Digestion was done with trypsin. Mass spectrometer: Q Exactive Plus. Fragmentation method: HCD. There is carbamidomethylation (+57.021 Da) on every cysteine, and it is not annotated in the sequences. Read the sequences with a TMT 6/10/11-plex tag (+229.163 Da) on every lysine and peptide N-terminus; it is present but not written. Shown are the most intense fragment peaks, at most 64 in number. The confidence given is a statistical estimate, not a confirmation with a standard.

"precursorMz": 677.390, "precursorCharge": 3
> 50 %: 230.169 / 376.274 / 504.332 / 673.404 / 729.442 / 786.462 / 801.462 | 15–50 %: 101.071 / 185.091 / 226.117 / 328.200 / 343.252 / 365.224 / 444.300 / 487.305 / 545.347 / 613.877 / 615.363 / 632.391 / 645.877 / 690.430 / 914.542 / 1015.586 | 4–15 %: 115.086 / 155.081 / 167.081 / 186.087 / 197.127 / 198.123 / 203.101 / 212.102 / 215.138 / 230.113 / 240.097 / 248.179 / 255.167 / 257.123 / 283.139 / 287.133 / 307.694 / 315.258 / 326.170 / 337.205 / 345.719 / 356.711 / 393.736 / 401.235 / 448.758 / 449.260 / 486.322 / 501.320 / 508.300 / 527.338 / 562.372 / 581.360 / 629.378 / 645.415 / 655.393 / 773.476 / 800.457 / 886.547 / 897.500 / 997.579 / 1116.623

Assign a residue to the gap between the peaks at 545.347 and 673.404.
The spacing of 128.057 matches glutamine (Q), whose residue mass is 128.059.

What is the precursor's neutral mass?
Neutral mass = 3 × (m/z − 1.00728) = 2029.148 Da.

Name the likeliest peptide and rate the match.
LTTQQITTQGPQQK
Conf.: secure
Alternatives: none

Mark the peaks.
mz,ion
801.46,b5
376.27,y1
673.40,b4
230.17,whole tag
786.46,y5
504.33,y2
729.44,y4
101.07,immonium Q
545.35,b3
365.22,y4(2+)
444.30,b2
914.54,b6
226.12,PQ internal
343.25,b1
632.39,y3
185.09,TT-H2O internal
1015.59,b7
487.31,y2-NH3
356.71,y4-NH3(2+)
230.11,TQ internal
527.34,b3-H2O
1116.62,y8
155.08,GP internal
897.50,y6-NH3
283.14,QGP internal
645.42,a4
203.10,TT internal
186.09,QG internal
393.74,y5(2+)
212.10,TQ-H2O internal
197.13,IT-H2O internal
655.39,b4-H2O
215.14,IT internal
287.13,TQG internal
997.58,b7-H2O
886.55,a6
257.12,QQ internal
198.12,PQ-CO internal
315.26,a1
486.32,y2-H2O

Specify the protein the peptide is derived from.
E1A-binding protein p400 (Ep400, Q8CHI8), residues 2908 to 2921.

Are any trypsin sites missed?
None were missed.

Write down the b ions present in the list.
b1, b2, b3, b4, b5, b6 and b7.

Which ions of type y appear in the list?
y1, y2, y3, y4, y5 and y8.